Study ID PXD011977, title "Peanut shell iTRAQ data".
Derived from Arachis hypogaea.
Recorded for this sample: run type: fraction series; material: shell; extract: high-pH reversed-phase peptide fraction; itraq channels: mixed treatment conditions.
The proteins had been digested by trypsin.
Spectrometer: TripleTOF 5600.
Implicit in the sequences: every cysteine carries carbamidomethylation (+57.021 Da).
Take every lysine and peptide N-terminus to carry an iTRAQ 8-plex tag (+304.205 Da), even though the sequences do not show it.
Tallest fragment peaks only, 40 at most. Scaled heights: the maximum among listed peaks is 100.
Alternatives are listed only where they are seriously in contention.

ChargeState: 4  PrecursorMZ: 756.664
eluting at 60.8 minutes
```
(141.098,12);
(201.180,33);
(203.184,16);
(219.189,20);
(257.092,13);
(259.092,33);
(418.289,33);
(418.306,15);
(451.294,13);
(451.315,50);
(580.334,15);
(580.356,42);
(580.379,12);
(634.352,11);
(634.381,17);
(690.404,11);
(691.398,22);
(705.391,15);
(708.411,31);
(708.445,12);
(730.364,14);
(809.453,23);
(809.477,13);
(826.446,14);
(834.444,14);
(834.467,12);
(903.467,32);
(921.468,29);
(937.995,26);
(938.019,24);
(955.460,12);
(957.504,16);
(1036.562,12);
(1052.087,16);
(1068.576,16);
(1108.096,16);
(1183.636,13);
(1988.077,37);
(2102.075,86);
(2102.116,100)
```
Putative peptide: LSEAESLLEIVRDDLNLTQEK
Estimated confidence: very high
Calculated mass: 3022.6648 Da
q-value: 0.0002
Order taken from the database: S2-E3, L7-D14
Interpreted peaks: 451.315 y_1; 580.356 y_2; 708.411 y_3; 809.477 y_4; 1052.087 y_15++; 418.289 b_1; 634.381 b_3; 705.391 b_4; 834.444 b_5; 921.468 b_6; 937.995 b_14++; 1988.077 b_15; 2102.116 b_16; 1108.096 b_17++; 690.404 y_3-H2O; 691.398 y_3-NH3; 809.453 y_11-NH3++; 903.467 b_6-H2O